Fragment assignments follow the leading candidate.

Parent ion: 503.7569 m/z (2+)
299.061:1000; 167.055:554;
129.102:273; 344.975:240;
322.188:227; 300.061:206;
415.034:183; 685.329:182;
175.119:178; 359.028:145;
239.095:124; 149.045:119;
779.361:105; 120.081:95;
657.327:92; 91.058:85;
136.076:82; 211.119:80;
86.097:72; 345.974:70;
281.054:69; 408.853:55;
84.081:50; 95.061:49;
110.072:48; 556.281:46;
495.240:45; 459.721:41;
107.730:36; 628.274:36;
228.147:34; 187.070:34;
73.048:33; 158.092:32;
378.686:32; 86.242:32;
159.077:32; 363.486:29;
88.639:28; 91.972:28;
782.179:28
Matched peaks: y1 (175.12), y2 (322.19), y7 (779.36), b2 (228.15), b6 (556.28), b7 (685.33), y1-NH3 (158.09), y8-NH3^2 (459.72), b2-NH3 (211.12), prec-NH3^2 (495.24), imm F (120.08)
Peptide candidates:
1. ARGEAAEFR: confident
Error: +0.1 ppm | Intensity explained: 22% | Bonds covered: 4 of 8 | Protein match: Proteasome subunit alpha type (ASPBRDRAFT_51778, A0A1L9UWU6) | Observed mass: 1005.499 Da | Order not shown by the fragments: A1-R2, G3-A6

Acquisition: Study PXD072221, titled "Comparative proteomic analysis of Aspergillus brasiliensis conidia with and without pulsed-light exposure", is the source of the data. Sample species: Aspergillus brasiliensis CBS 101740. The sample: strain: CBS 101740; material: conidia; treatment: pulsed light; dose: 1.24 J/cm2. The enzyme used for digestion was trypsin. Measured on Q Exactive HF.